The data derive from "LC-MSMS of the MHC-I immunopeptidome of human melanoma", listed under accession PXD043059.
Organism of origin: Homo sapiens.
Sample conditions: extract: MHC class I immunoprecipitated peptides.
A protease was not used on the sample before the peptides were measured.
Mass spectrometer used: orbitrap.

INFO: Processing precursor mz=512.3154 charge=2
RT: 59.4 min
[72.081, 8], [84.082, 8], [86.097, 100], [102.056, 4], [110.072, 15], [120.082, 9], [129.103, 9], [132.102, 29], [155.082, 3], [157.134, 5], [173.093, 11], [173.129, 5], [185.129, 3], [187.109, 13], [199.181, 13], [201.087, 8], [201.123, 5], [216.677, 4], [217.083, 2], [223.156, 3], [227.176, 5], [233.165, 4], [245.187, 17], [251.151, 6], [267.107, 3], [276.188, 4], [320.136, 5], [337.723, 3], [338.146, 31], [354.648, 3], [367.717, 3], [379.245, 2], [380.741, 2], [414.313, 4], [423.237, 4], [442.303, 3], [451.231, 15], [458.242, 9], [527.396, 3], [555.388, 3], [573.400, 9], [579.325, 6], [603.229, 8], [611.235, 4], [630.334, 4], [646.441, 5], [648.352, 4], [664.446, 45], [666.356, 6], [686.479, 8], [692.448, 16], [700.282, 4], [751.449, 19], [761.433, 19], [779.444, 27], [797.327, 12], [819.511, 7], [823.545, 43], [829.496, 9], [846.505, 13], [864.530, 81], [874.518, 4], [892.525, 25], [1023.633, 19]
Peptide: AEHIKSLLI, secure, 99%
Molecular formula: C47H82N12O13
Calculated monoisotopic mass: 1022.6124 Da
Backbone bonds with an ion: 7 of 8
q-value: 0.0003
Source protein: Integrator complex subunit 3 (INTS3, Q68E01)
Protein positions: 889-897
Taxon: Homo sapiens
Order taken from the database: A1-E2
Identified fragments:
132.102	y1
245.187	y2
573.400	y5
686.479	y6
823.545	y7
201.087	b2
338.146	b3
451.231	b4
579.325	b5
666.356	b6
779.444	b7
892.525	b8
227.176	y2-H2O
555.388	y5-H2O
320.136	b3-H2O
648.352	b6-H2O
761.433	b7-H2O
874.518	b8-H2O
173.093	a2
423.237	a4
751.449	a7
864.530	a8
173.129	int. SL-CO
201.123	int. SL
223.156	int. HI-CO
251.151	int. HI
267.107	int. EH
379.245	int. HIK
442.303	int. IKSL
84.082	immonium K-NH3
86.097	immonium L/I
102.056	immonium E
110.072	immonium H